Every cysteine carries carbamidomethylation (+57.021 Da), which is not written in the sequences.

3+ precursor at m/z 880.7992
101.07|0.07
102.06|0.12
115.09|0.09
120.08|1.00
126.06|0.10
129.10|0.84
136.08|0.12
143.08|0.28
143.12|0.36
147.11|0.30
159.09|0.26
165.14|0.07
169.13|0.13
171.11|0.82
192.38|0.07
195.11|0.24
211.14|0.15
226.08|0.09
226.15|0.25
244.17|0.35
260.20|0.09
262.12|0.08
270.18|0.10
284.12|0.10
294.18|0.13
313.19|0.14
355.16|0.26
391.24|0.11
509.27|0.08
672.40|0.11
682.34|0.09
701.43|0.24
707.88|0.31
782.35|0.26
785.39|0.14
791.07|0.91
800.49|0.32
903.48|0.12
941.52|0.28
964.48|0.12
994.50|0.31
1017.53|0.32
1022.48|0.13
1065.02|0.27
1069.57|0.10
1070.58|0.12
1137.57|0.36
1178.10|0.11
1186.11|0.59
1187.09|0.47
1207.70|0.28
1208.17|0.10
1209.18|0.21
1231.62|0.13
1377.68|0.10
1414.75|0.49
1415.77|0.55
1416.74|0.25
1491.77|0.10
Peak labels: y1 at 147.11, y2 at 244.17, y6 at 701.43, y8 at 903.48, y9 at 1017.53, y9^2+ at 509.27, y20^2+ at 1137.57, y21^2+ at 1186.11, y21^3+ at 791.07, b2 at 171.11, b3 at 270.18, y1-H2O at 129.10, y2-H2O at 226.15, y3-H2O at 313.19, a2 at 143.12, internal VPP at 294.18, imm E at 102.06, imm F at 120.08
Top candidate: VAVPPLTEEDVLFNVNSDTRLSPK - strong, 90%
Mods: none; Chemical formula: C117H190N30O39; Precursor error: -1.8 ppm; Intensity explained: 48%; Cleavages seen: 8 of 23; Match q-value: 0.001; From protein: Extracellular serine/threonine protein kinase FAM20C (FAM20C, Q8IXL6); Residues: 172-195; Protein's organism: Homo sapiens; Precursor neutral mass: 2639.376 Da; Stretches of unproven order: V1-A2, P5-V15, S17-D18, T19-S22

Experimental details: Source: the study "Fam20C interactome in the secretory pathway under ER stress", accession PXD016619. Species of origin: Homo sapiens. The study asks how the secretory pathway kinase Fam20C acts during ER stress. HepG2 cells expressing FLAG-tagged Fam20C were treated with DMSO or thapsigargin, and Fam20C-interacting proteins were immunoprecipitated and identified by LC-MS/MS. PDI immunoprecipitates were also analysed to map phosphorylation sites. Sample conditions: strain: HepG2; material: cells; genotype: FLAG-tagged Fam20C overexpression; extract: anti-FLAG immunoprecipitation, in-gel digest. For digestion, trypsin was used. The instrument was Q Exactive, and the fragmentation method was HCD.